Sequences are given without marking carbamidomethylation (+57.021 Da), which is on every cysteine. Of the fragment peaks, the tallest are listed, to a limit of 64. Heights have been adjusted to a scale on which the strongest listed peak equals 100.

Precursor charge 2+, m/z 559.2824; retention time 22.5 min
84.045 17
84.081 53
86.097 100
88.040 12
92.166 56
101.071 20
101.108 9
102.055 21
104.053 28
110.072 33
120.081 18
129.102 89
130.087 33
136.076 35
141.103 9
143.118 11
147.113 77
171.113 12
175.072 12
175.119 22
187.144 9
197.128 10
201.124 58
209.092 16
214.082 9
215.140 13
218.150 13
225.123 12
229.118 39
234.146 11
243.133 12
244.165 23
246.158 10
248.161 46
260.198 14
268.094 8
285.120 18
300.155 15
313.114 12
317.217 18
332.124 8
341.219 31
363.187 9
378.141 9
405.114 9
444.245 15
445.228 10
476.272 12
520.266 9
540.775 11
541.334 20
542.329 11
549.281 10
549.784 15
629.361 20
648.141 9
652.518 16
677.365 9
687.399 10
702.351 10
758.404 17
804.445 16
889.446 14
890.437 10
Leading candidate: DLMEGKPEAK
Confidence: secure
Theoretical neutral mass: 1116.5485 Da
Precursor error: +1.6 ppm
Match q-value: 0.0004
Species: Mus musculus
Precursor neutral mass: 1116.550 Da
Order taken from the database: D1-L2, G5-K6, P7-E8
Ions assigned:
* 86.097 = imm. L/I
* 129.102 = y1-18
* 147.113 = y1
* 201.124 = a2
* 84.081 = imm. K-17
* 229.118 = b2
* 130.087 = y1-17
* 104.053 = imm. M
* 102.055 = imm. E
* 629.361 = y6
* 758.404 = y7
* 84.045 = imm. E-18
* 444.245 = y4
* 889.446 = y8
* 218.150 = y2
* 88.040 = a1
* 445.228 = y8^2
* 101.108 = imm. K

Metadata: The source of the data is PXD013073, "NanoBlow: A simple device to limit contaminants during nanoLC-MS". Taxon: Mus musculus. Conditions of this sample: material: brain tryptic digest; dose: 100 ng peptide injected. Enzyme: trypsin. MS/MS on Q Exactive, fragmentation by HCD.